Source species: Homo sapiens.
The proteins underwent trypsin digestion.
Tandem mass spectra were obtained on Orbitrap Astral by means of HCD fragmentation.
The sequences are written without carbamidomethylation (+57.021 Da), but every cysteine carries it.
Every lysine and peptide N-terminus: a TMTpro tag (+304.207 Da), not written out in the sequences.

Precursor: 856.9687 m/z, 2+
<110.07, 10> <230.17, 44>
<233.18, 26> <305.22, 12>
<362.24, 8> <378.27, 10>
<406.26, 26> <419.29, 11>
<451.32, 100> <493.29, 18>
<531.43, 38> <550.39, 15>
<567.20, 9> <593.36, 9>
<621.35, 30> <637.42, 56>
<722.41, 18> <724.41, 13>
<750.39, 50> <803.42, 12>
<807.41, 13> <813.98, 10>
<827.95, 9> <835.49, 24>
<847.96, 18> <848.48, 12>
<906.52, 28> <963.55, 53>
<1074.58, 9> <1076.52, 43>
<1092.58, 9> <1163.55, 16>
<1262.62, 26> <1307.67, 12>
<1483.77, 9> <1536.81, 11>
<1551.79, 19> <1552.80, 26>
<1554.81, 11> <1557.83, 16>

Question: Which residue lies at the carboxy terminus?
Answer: K (lysine).

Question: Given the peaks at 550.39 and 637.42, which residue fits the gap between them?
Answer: With a residue mass of 87.03, serine (S) matches the gap of 87.03.

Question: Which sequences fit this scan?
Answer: TSQEGPGDSVK, 0.99

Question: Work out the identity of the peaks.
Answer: 305.22 is intact tag, 378.27 is a1+, 406.26 is b1+, 451.32 is y1+, 493.29 is b2+, 550.39 is y2+, 593.36 is a3+, 621.35 is b3+, 637.42 is y3+, 750.39 is b4+, 807.41 is b5+, 847.96 is precursor-H2O++, 906.52 is y6+, 963.55 is y7+, 1074.58 is y8-H2O+, 1076.52 is b8+, 1092.58 is y8+, 1163.55 is b9+, 1262.62 is b10+, 1307.67 is y10+

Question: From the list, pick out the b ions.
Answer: b1, b2, b3, b4, b5, b8, b9 and b10.